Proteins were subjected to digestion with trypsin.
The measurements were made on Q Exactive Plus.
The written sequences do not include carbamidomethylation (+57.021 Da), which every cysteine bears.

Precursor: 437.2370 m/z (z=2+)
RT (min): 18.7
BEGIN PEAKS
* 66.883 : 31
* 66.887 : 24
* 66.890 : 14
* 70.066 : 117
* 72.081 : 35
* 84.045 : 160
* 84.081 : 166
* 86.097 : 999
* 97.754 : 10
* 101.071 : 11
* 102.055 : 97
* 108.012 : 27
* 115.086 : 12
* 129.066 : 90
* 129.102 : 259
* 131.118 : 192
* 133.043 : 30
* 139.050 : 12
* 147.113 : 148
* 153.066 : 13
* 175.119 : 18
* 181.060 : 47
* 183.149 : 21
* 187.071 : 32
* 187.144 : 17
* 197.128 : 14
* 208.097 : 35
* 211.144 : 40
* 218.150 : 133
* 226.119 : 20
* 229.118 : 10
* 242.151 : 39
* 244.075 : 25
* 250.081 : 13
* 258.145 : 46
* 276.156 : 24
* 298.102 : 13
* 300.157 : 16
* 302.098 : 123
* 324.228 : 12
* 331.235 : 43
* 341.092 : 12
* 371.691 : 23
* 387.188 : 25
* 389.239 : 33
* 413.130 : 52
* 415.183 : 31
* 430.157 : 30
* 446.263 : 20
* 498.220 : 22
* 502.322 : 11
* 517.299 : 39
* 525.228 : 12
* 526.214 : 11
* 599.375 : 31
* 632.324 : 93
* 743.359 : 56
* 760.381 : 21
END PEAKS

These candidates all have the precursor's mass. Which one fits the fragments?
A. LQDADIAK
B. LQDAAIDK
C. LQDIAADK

LQDADIAK, choice A. The counts of b and y ions that match are 8 for A, 6 for B and 5 for C.

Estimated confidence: 99%
Assigned peaks:
y_1	147.113
y_2	218.150
y_3	331.235
y_4	446.263
y_5	517.299
y_6	632.324
y_7	760.381
b_2	242.151
y_1-H2O	129.102
y_7-NH3	743.359
y_7-H2O²⁺	371.691
b_5-H2O	525.228
b_5-NH3	526.214
int DA	187.071
int DI	229.118
int ADI	300.157
int DAD	302.098
int DADI	415.183
int QDAD	430.157
immonium Q-NH3	84.045
immonium K-NH3	84.081
immonium L/I	86.097
immonium Q	101.071